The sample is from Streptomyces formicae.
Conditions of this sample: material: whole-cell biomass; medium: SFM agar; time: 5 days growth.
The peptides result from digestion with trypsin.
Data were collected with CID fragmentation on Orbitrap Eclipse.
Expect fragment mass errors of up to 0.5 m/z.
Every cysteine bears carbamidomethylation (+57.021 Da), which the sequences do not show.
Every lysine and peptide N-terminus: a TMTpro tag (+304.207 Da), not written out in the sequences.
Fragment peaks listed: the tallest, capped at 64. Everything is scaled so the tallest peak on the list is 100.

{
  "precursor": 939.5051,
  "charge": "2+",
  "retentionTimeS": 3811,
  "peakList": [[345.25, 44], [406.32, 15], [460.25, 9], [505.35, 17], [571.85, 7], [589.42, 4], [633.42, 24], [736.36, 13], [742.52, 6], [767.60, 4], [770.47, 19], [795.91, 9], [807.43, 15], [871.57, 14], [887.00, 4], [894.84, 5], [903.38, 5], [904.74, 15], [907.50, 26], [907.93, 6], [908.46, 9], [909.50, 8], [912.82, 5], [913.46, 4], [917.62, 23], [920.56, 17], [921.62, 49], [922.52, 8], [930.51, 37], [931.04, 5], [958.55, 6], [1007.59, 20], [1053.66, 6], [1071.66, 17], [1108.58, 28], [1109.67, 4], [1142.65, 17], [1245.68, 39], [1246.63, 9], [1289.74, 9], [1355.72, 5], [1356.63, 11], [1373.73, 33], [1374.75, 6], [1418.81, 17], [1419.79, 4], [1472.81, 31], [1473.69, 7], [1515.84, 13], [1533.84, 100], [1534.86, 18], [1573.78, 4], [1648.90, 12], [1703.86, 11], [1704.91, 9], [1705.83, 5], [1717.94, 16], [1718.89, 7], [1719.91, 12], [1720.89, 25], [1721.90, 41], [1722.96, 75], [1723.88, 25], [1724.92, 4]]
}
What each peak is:
* 345.25 = y3
* 460.25 = y4
* 589.42 = y5
* 736.36 = y6
* 807.43 = y7
* 920.56 = y8
* 1007.59 = y9
* 1108.58 = y10
* 1245.68 = y11
* 1373.73 = y12
* 1472.81 = y13
* 406.32 = b1
* 505.35 = b2
* 633.42 = b3
* 770.47 = b4
* 871.57 = b5
* 958.55 = b6
* 1071.66 = b7
* 1142.65 = b8
* 571.85 = b8(2+)
* 1289.74 = b9
* 1418.81 = b10
* 1533.84 = b11
* 767.60 = b11(2+)
* 795.91 = b12(2+)
* 1703.86 = b13
* 1355.72 = y12-H2O
* 1356.63 = y12-NH3
* 1053.66 = b7-H2O
* 1515.84 = b11-H2O
* 1573.78 = b12-NH3
* 742.52 = a4
* 930.51 = precursor-H2O(2+)
* 1109.67 = y10 M+1
* 1246.63 = y11 M+1
* 1374.75 = y12 M+1
* 1419.79 = b10 M+1
* 1473.69 = y13 M+1
* 1534.86 = b11 M+1
* 1704.91 = b13 M+1
Best candidate: TVQHTSLAFEDGLR
Match probability: 99%
Chemical formula: C76[13C]7H133N21[15N]2O26
Error: -0.6 ppm
Share of listed intensity explained: 63%
Cleavages seen: 13 of 13
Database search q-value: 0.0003
Source protein: L-fuco-beta-pyranose dehydrogenase (KY5_0904c, A0A291Q2T6)
Position in protein: 120-133
Organism: Streptomyces formicae
Measured neutral mass: 1876.996 Da
Order taken from the database: none